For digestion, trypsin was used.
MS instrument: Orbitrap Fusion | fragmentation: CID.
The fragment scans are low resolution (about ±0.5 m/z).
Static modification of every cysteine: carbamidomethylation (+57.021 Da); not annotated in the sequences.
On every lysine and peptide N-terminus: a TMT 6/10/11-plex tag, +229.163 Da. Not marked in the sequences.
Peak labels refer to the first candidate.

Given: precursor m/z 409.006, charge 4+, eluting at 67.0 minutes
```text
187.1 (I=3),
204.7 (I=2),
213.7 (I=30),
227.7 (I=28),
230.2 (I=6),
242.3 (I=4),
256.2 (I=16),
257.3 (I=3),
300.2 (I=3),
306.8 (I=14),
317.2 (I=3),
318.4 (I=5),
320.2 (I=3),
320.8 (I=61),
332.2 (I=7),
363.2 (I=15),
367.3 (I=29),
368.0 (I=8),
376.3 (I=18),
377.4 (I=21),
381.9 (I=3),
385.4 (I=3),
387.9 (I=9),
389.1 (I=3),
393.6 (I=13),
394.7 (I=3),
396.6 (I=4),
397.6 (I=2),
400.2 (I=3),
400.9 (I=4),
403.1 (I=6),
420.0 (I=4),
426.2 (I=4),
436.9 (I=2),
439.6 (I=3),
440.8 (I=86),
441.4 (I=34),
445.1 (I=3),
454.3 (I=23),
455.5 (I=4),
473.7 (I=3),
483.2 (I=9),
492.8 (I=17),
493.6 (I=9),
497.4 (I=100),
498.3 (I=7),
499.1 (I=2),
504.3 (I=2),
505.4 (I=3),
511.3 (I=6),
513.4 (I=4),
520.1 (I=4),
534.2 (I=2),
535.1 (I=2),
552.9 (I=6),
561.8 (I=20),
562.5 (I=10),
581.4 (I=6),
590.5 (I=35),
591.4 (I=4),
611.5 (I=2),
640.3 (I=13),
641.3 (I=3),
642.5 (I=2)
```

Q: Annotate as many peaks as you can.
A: 376.3 -> y1 +K, 367.3 -> y2^2+ +K, 440.8 -> y3^2+ +F, 497.4 -> y4^2+ +I, 561.8 -> y5^2+ +E, 590.5 -> y6^2+ +G, 317.2 -> b1 +S, 454.3 -> b2 +H, 227.7 -> b2^2+, 511.3 -> b3 +G, 256.2 -> b3^2+, 640.3 -> b4 +E, 320.8 -> b4^2+, 377.4 -> b5^2+ +I, 483.2 -> a3, 455.5 -> b2 iso1, 641.3 -> b4 iso1

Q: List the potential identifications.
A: {"SHGEIFKK": 0.99}

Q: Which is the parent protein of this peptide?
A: Protein EVI2A (EVI2A, P22794), residues 116 to 123.

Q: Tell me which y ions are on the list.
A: y1, y2, y3, y4, y5 and y6.

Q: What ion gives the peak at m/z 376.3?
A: The ion y1 accounts for m/z 376.3: the last residue (K), charge 1+.

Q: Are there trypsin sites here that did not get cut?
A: The enzyme failed to cut after K7, giving a count of 1.